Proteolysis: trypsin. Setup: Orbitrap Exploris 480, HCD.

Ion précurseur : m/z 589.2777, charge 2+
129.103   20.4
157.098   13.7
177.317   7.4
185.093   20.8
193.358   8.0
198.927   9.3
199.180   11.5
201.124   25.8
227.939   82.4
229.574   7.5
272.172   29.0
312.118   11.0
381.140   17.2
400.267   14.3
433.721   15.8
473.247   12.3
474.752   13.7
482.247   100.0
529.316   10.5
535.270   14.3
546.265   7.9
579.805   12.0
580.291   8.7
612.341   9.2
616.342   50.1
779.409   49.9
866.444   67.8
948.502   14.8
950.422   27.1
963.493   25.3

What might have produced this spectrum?
[Acetyl]-GDPSYSEKPR - 0.99

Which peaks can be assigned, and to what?
PS-CO internal at 157.098, PS internal at 185.093, y2+ at 272.172, b3+ at 312.118, b4-H2O+ at 381.140, y3+ at 400.267, y7++ at 433.721, y8-H2O++ at 473.247, y8++ at 482.247, y4+ at 529.316, y5+ at 616.342, y6+ at 779.409, y7+ at 866.444, y8+ at 963.493